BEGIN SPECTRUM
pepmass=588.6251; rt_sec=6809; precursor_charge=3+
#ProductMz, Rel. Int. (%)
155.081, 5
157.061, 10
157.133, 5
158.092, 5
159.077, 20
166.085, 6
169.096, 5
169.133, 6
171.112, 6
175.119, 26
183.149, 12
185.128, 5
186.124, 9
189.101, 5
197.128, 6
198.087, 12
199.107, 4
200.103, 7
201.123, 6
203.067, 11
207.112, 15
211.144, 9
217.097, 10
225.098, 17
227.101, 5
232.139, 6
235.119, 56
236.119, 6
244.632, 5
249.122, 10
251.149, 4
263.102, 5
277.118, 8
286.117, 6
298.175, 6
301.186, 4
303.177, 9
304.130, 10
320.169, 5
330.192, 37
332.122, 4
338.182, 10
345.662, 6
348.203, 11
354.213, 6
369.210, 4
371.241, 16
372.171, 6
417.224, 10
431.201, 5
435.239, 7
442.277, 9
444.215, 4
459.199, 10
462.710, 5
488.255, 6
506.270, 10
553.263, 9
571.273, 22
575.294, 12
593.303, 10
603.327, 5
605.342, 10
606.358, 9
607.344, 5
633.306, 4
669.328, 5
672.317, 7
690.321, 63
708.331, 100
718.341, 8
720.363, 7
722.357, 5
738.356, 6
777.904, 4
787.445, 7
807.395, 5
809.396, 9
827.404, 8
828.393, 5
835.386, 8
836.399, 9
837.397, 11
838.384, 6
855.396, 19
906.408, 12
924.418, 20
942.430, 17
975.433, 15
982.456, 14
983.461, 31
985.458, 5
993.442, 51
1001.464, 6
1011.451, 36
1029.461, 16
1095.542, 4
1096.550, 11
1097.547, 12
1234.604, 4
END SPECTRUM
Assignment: unknown
Precursor neutral mass: 1762.853 Da

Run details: The sample analysed here came from Cupriavidus metallidurans CH34. Sample conditions: medium: Tris-buffered mineral salt medium with sodium gluconate. Digestion of the proteins employed trypsin. MS/MS on Orbitrap Exploris 480, fragmentation by HCD.